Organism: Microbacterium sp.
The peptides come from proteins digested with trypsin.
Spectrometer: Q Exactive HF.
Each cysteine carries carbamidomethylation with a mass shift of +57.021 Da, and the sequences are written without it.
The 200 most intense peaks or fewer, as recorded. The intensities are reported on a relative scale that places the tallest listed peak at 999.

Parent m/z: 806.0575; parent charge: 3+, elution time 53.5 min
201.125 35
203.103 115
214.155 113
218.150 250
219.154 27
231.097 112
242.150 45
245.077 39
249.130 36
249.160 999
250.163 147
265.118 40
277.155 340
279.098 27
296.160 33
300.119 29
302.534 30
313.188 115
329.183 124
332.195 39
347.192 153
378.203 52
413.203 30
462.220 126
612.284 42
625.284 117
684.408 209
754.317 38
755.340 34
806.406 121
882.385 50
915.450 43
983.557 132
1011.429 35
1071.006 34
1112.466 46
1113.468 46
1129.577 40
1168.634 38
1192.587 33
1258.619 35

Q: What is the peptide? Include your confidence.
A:
- LYTESLVGRGDITEQEYDEAK (0.99)

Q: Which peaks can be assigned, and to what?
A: y2 +AK = 218.150 | y3 +E = 347.192 | y4 +D = 462.220 | y5 +Y = 625.284 | y7 +QE = 882.385 | y8 +E = 1011.429 | y9 +T = 1112.466 | b2 +LY = 277.155 | b3 +T = 378.203 | y2-17 = 201.125 | y3-18 = 329.183 | a2 = 249.160 | internal-TE-28 = 203.103 | internal-TE = 231.097 | internal-DE = 245.077 | internal-YT = 265.118 | internal-YD = 279.098 | y2 isotope = 219.154 | a2 isotope = 250.163 | y9 isotope = 1113.468

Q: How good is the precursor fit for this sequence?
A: Theory gives m/z 806.0553; the error is then +2.7 ppm.

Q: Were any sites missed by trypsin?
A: The number of missed sites is 1: after R9.